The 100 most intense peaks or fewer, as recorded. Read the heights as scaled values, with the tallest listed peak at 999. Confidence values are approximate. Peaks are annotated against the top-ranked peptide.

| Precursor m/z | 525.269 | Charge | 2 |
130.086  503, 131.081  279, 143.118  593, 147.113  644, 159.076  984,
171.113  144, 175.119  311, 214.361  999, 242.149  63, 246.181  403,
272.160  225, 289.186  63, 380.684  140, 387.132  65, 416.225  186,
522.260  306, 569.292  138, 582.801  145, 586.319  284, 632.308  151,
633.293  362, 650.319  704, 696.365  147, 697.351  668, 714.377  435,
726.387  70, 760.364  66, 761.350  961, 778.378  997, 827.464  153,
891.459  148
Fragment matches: y1-NH3+ at 130.086; a2+ at 131.081; internal GL-CO at 143.118; y1+ at 147.113; b2+ at 159.076; internal GL at 171.113; internal LQ at 242.149; y2+ at 246.181; b3+ at 272.160; y6-H2O++ at 380.684; y4+ at 522.260; y5-CH4SO+ at 586.319; y5-H2O+ at 632.308; y5-NH3+ at 633.293; y5+ at 650.319; y6-CH4SO+ at 714.377; y6-H2O+ at 760.364; y6-NH3+ at 761.350; y6+ at 778.378; y7-CH4SO+ at 827.464; y7+ at 891.459
Proposed peptide: TGLQQM[+15.9949]EVK
Estimated confidence: 99%
Alternative assignments: none in contention
Elemental formula: C43H76N12O16S | Theoretical neutral mass: 1048.5223 Da | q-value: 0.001

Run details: Ancient dental calculus from individuals at archaeological sites in the Eastern Eurasian steppe was analysed by shotgun proteomics to detect dietary milk proteins. The aim was to date the onset of ruminant and horse dairying across about 5000 years. For digestion, trypsin was used. Note that the instrument was Q Exactive.